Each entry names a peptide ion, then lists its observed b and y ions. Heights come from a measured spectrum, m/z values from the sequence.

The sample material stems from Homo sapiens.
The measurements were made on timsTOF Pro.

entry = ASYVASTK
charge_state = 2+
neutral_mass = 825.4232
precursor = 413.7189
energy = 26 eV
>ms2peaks
• 335.1925 — 41 [y3+]
• 406.2296 — 100 [y4+]
• 505.2980 — 49 [y5+]
• 579.2773 — 64 [b6+]
• 668.3614 — 59 [y6+]
• 680.3250 — 29 [b7+]
• 755.3934 — 44 [y7+]

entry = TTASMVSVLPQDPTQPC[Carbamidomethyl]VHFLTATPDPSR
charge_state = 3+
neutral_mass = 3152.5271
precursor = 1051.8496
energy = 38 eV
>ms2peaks
• 359.2037 — 24 [y3+]
• 361.1718 — 18 [b4+]
• 591.2807 — 45 [b6+]
• 621.3173 — 100 [y11++]
• 743.3682 — 35 [y7+]
• 777.3811 — 57 [b8+]
• 799.3932 — 83 [y14++]
• 890.4652 — 27 [b9+]
• 957.5000 — 28 [y9+]
• 962.4727 — 63 [y17++]
• 1019.9862 — 35 [y18++]
• 1084.0155 — 58 [y19++]
• 1132.5419 — 67 [y20++]
• 1189.0839 — 79 [y21++]
• 1282.1342 — 65 [y23++]
• 1331.6683 — 41 [y24++]

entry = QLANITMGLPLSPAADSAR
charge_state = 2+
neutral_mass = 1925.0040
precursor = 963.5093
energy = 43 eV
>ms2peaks
• 641.3617 — 80 [b6+]
• 687.3420 — 48 [y7+]
• 887.4581 — 27 [y9+]
• 942.5077 — 67 [b9+]
• 984.5109 — 81 [y10+]
• 1239.6765 — 100 [b12+]
• 1285.6569 — 34 [y13+]
• 1386.7046 — 72 [y14+]

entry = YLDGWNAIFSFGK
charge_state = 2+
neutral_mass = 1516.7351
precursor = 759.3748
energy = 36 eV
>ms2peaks
• 351.2027 — 100 [y3+]
• 438.2347 — 60 [y4+]
• 585.3031 — 50 [y5+]
• 698.3872 — 18 [y6+]
• 769.4243 — 7 [y7+]
• 820.3624 — 46 [b7+]
• 883.4672 — 32 [y8+]
• 1069.5465 — 33 [y9+]
• 1126.5680 — 67 [y10+]
• 1167.5470 — 41 [b10+]
• 1241.5950 — 52 [y11+]
• 1354.6790 — 64 [y12+]

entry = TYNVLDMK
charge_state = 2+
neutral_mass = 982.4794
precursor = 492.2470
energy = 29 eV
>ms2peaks
• 278.1533 — 76 [y2+]
• 379.1612 — 51 [b3+]
• 393.1802 — 79 [y3+]
• 478.2296 — 96 [b4+]
• 506.2643 — 59 [y4+]
• 605.3327 — 86 [y5+]
• 719.3756 — 100 [y6+]
• 882.4390 — 34 [y7+]

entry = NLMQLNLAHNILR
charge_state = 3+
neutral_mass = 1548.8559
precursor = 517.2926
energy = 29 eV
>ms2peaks
• 228.1343 — 46 [b2+]
• 326.6981 — 43 [y5++]
• 359.1747 — 30 [b3+]
• 362.2166 — 30 [y6++]
• 401.2871 — 20 [y3+]
• 418.7587 — 22 [y7++]
• 475.7802 — 30 [y8++]
• 487.2333 — 28 [b4+]
• 515.3300 — 57 [y4+]
• 532.3222 — 49 [y9++]
• 596.3515 — 33 [y10++]
• 600.3174 — 19 [b5+]
• 652.3889 — 100 [y5+]
• 661.8717 — 34 [y11++]
• 688.3794 — 27 [b12++]
• 718.4138 — 16 [y12++]
• 723.4260 — 99 [y6+]
• 836.5101 — 5 [y7+]
• 950.5530 — 55 [y8+]
• 1063.6371 — 19 [y9+]
• 1191.6957 — 12 [y10+]